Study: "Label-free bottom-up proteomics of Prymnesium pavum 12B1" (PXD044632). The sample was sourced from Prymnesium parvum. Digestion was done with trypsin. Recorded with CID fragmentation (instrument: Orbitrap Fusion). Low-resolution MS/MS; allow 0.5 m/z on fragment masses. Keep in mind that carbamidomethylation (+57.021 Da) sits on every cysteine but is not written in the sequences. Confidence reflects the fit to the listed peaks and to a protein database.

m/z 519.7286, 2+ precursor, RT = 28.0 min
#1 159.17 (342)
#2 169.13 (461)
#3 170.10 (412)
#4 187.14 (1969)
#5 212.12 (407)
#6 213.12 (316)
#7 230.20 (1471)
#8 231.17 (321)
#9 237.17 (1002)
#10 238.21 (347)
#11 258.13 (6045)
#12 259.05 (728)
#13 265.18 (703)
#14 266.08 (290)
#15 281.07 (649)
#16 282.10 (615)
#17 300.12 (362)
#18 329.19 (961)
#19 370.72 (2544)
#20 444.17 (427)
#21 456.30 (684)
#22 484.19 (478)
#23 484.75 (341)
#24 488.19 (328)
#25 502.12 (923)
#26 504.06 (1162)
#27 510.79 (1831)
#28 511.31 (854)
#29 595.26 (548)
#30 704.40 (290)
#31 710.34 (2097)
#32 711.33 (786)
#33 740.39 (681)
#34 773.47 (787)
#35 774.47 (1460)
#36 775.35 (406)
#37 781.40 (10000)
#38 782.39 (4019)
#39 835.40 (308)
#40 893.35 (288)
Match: AWADEM[Oxidation]TAK
Confidence in the match: firm
Modified residues: oxidation on M6 | Calculated monoisotopic mass: 1037.4488 Da | Bonds covered: 4 of 8 | Protein: Gfo/Idh/MocA-like oxidoreductase N-terminal domain-containing protein (AB1Y20_012097, A0AB34IR29)
Peak annotations: 781.40 [y7]; 258.13 [b2]; 782.39 [y7+i]; 710.34 [y6]; 510.79 [prec-H2O^2]; 230.20 [a2]; 329.19 [b3]; 711.33 [y6+i]; 595.26 [y5]; 484.19 [y8^2]; 444.17 [b4]; 159.17 [imm. W]